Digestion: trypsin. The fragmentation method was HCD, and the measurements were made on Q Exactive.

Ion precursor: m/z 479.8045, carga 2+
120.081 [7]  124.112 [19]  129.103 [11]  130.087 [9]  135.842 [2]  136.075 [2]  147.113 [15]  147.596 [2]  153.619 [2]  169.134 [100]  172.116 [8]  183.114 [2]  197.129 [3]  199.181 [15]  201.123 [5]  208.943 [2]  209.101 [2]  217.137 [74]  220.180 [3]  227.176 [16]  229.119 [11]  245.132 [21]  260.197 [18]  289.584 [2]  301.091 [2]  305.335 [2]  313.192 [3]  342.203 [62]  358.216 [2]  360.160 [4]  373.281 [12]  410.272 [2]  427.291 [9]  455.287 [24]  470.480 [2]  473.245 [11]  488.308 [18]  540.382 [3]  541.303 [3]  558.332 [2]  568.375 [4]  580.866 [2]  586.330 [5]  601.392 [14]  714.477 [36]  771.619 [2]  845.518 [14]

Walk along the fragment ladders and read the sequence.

The precursor m/z of 479.8045 at charge 2+ translates to a neutral mass of 957.594 Da.

Series: y; read from: C-terminus; start: water plus a proton (19.018):
y1 147.113: +128.095 = K
y2 260.197: +113.084 = L/I
y3 373.281: +113.084 = L/I
y4 488.308: +115.027 = D
y5 601.392: +113.084 = L/I
y6 714.477: +113.085 = L/I
y7 845.518: +131.041 = M
Gap between the last y ion and the whole peptide (MH+): 113.08 = L/I

The b series goes from the N-terminus, and its starting value is a proton (1.007):
b2 245.132: +244.125 = a gap that may be F + P, or L/I + M (this step gives no order)
b3 358.216: +113.084 = L/I
b5 586.330: +228.114 = a gap that may be D + L/I, or E + V (this step gives no order)
Final b -> MH+ less water: 354.26 = a gap, left open

The peptide matched here is IMLIDLLK; its mass is calculated as 957.593 Da. Telling L from I takes more than these masses.

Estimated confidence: 99%
What each peak is: a2 (217.137), internal-LID (342.203), y6 (714.477), internal-LIDL (455.287), b2 (245.132), y2 (260.197), y4 (488.308), internal-LI (227.176), internal-LI-CO (199.181), y1 (147.113), y7 (845.518), y5 (601.392), y3 (373.281), internal-MLID (473.245), internal-ID (229.119), y1-H2O (129.103), y1-NH3 (130.087), internal-ID-CO (201.123), b5 (586.330), a5 (558.332), b3 (358.216)